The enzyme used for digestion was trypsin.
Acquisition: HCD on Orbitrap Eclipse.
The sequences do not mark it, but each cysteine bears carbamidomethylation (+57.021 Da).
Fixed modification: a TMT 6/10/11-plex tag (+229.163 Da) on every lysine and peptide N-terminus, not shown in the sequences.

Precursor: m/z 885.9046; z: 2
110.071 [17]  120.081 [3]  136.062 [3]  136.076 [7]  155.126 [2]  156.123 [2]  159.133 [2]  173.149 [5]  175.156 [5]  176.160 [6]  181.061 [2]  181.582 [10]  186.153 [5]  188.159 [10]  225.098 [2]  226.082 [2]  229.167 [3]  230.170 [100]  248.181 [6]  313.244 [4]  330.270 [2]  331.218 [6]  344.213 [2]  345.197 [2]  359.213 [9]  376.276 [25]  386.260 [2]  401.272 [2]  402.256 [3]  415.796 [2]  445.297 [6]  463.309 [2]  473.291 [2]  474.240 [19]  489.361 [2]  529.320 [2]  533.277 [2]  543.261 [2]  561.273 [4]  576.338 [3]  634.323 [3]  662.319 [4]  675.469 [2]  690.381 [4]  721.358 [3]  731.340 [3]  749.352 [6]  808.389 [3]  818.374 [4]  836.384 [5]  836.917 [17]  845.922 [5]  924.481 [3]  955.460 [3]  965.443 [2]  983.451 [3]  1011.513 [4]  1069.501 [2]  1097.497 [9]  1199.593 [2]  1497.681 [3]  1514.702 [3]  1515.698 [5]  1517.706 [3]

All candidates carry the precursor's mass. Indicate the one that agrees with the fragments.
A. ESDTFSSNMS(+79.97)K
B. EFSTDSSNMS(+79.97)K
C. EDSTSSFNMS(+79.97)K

C, peptide EDSTSSFNMS(+79.97)K. Matched b and y ions stand at 6 for A, 4 for B and 9 for C.

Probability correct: 0.99
Explained peaks:
ion	m/z
F immonium	120.081
cleaved tag	230.170
a1	331.218
b1	359.213
y1	376.276
y2-H3PO4	445.297
b2	474.240
a3	533.277
b3-H2O	543.261
b3	561.273
y3-H3PO4	576.338
a4	634.323
b4	662.319
y4-H3PO4	690.381
a5	721.358
b5-H2O	731.340
b5	749.352
a6	808.389
b6-H2O	818.374
b6	836.384
prec-H3PO4(2+)	836.917
y6-H3PO4	924.481
a7	955.460
b7-H2O	965.443
b7	983.451
y7-H3PO4	1011.513
a8	1069.501
b8	1097.497
y9-H3PO4	1199.593